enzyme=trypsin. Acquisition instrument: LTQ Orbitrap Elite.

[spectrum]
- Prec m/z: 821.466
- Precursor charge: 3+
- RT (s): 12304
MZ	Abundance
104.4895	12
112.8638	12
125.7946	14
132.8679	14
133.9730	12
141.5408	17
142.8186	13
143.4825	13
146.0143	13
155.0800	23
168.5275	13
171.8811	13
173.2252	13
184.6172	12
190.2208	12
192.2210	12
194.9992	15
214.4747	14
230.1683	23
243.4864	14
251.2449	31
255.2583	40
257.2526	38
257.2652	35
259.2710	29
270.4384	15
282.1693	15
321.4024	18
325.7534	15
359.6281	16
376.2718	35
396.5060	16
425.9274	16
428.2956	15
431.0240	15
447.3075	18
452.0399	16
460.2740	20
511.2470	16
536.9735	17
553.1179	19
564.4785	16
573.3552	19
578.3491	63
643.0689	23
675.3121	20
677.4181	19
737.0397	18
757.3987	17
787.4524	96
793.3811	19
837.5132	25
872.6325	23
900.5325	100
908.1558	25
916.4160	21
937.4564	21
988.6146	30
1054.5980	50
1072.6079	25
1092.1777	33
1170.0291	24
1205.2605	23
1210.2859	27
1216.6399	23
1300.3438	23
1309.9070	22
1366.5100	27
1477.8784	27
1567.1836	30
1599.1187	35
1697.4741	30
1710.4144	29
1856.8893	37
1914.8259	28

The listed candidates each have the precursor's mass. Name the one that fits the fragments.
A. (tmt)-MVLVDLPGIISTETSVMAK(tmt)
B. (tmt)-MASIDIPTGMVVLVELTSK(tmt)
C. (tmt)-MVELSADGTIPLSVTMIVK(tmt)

Candidate A: (tmt)-MVLVDLPGIISTETSVMAK(tmt).

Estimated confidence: high, 99%
Peak labels: {"230.1683": "tag ion", "376.2718": "y1", "447.3075": "y2", "460.2740": "b2", "573.3552": "b3", "578.3491": "y3", "677.4181": "y4", "787.4524": "b5", "900.5325": "b6", "1054.5980": "b8"}